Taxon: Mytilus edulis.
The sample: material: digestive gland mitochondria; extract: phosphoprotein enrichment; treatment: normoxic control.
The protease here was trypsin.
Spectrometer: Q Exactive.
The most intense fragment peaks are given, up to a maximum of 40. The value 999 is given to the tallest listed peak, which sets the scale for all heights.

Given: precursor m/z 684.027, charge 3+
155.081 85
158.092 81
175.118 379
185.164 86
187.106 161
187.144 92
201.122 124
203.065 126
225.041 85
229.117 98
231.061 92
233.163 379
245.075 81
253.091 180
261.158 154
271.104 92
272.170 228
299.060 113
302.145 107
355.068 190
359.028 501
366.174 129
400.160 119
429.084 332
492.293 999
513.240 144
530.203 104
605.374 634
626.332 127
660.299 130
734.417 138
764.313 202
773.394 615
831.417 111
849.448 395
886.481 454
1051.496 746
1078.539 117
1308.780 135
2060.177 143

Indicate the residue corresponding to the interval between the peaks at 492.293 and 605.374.
gap=113.081; residue=leucine or isoleucine (L/I); residue mass=113.084

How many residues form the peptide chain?
It contains 17 residues.

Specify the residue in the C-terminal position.
It is arginine (R).

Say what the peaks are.
158.092 y1-NH3, 175.118 y1, 201.122 int. IS, 203.065 int. SD, 229.117 int. DI, 231.061 int. DD, 233.163 a2, 245.075 int. DE, 253.091 int. HD, 261.158 b2, 366.174 int. HDI, 400.160 int. FHD, 492.293 y4, 513.240 int. LFHD, 605.374 y5, 734.417 y6, 773.394 b6, 849.448 y7, 886.481 b7, 1051.496 y9

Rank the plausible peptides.
1. IFLFHDIISDDEIGFLR [confident, 99%]

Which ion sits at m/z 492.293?
The ion at m/z 492.293 is y4, corresponding to the last 4 residues (GFLR), charge 1+.

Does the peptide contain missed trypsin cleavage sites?
No missed cleavages.